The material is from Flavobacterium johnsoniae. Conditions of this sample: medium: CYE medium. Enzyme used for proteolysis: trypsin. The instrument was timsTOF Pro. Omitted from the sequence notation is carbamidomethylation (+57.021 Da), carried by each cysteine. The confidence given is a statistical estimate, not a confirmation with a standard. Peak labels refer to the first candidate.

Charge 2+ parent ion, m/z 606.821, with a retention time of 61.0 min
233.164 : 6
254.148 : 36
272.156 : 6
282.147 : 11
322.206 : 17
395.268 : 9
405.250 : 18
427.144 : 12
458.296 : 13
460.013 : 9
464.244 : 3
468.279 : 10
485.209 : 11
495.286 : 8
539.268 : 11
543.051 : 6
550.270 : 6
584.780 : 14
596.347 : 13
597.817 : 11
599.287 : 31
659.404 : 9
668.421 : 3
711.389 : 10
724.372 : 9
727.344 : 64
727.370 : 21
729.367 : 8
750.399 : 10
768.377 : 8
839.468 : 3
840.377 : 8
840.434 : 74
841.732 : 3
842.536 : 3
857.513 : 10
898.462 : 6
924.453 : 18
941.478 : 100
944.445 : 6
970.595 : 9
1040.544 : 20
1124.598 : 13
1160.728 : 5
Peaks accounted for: 599.287 y4+, 727.344 y5+ +Q, 840.434 y6+ +L, 941.478 y7+ +T, 1040.544 y8+ +V, 272.156 b3+ +ATV, 924.453 y7-NH3+, 254.148 b3-H2O+, 468.279 b5-H2O+, 597.817 prec-H2O++
Sequences that fit:
* ATVTLQNYFR	confident, 99%
Modified residues: none
Theoretical neutral mass: 1211.6299 Da
Matched intensity: 54%
Bonds covered: 5 of 9
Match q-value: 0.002
Protein match: Protein translocase subunit SecA (secA, A0A1M5JL05)
Taxon: Flavobacterium johnsoniae
Specificity: one end was not made by the enzyme